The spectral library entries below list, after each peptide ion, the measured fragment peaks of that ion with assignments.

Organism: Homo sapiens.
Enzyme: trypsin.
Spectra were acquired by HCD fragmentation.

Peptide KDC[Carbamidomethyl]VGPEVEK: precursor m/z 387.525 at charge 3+
84.045 12 Imm-E-H2O
84.082 52 Imm-K-NH3
86.097 100
101.072 8
102.056 11 Imm-E
110.072 10
113.072 8
127.087 10
129.066 7
129.103 54 y1-H2O
130.087 19 y1-NH3
133.043 9 Imm-C(cam)
136.076 8
141.066 12
143.118 11
147.113 32 y1
155.082 31
157.097 9
158.093 6
172.073 8
173.129 7
175.120 46
184.102 11
185.093 6
187.144 6
192.616 14
199.108 7
201.124 8
204.081 36
215.140 8
226.119 7 b2-H2O
227.103 14 b2-NH3
229.608 8
232.076 10
233.129 30
238.121 43
240.135 7
242.150 6
246.157 38
252.134 6
258.145 15 y2-H2O
262.141 8
272.171 36
276.156 15 y2
288.203 14
290.149 14
301.164 17 y5^2
326.173 7
343.187 10
375.227 14 y3
404.161 16 b3
432.218 13
446.274 6
474.221 11
486.257 12 y4-H2O
490.250 11
504.271 9 y4
533.270 39
543.327 52
601.320 16 y5
603.333 7
619.343 14
645.359 7
646.355 7
Probability: 0.99